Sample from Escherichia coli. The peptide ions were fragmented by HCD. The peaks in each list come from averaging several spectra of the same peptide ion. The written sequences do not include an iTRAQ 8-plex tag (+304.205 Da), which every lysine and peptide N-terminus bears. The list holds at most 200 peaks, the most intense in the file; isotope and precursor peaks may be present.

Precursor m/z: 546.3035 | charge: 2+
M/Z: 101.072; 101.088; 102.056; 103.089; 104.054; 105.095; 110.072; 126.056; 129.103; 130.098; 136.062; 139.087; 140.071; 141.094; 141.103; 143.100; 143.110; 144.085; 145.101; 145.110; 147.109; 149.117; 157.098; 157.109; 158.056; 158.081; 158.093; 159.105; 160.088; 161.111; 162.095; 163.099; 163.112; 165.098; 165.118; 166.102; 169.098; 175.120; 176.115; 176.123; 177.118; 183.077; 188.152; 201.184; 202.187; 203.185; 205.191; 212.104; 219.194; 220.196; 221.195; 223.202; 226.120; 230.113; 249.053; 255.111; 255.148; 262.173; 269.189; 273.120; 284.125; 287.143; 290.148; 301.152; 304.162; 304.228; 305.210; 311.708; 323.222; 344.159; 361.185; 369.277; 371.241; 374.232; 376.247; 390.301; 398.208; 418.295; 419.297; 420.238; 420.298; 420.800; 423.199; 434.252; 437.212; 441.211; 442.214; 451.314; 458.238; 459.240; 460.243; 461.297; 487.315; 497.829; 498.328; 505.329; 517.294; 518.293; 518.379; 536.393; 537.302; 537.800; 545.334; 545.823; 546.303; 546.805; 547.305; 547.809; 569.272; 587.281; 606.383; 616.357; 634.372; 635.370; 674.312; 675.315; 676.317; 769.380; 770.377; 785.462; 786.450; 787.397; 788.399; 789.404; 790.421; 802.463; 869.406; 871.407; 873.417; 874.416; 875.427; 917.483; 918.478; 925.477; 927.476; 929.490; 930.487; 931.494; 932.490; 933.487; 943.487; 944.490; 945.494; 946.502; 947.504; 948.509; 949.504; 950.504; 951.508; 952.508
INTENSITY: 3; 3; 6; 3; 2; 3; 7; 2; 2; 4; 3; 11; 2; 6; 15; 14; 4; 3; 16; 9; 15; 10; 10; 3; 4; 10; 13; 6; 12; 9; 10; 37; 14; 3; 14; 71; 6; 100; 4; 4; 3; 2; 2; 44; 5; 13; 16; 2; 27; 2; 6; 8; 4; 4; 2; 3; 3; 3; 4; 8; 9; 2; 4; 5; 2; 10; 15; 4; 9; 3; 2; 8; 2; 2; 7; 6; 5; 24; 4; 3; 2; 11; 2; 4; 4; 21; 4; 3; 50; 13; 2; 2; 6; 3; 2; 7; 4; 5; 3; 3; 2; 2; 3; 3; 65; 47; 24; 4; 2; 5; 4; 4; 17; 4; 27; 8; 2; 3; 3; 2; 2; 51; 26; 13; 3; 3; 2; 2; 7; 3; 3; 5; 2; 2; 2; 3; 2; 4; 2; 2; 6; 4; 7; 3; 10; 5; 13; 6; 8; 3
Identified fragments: 175.120 (y1 +R) | 290.148 (y2 +D) | 361.185 (y3 +A) | 458.238 (y4 +P) | 587.281 (y5 +E) | 674.312 (y6 +S) | 418.295 (b1 +L) | 505.329 (b2 +S) | 634.372 (b3 +E) | 802.463 (b5 +PA) | 917.483 (b6 +D) | 157.109 (y1-H2O) | 158.093 (y1-NH3) | 273.120 (y2-NH3) | 344.159 (y3-NH3) | 441.211 (y4-NH3) | 569.272 (y5-H2O) | 487.315 (b2-H2O) | 616.357 (b3-H2O) | 390.301 (a1) | 606.383 (a3) | 537.302 (parent-H2O 2+) | 546.303 (parent 2+) | 284.125 (int(PAD)) | 102.056 (imm. E) | 305.210 (cleaved tag) | 176.123 (y1 isotope) | 419.297 (b1 isotope) | 420.298 (b1 2nd isotope) | 442.214 (y4-NH3 isotope) | 459.240 (y4 isotope) | 460.243 (y4 2nd isotope) | 537.800 (parent-H2O 2+ isotope) | 546.805 (parent 2+ isotope) | 547.305 (parent 2+ 2nd isotope) | 547.809 (parent 2+ 3rd isotope) | 635.370 (b3 isotope) | 675.315 (y6 isotope) | 676.317 (y6 2nd isotope) | 918.478 (b6 isotope)
Peptide: LSEPADR (very high, 98%)
Chemical formula: C39[13C]7H78N13[15N]O16
Theoretical neutral mass: 1090.5925 Da
Explained intensity: 40%
Cleavages seen: 6 of 6
Protein: DNA mismatch repair protein MutS (mutS, P23909)
Position in protein: 157-163
Stretches of unproven order: none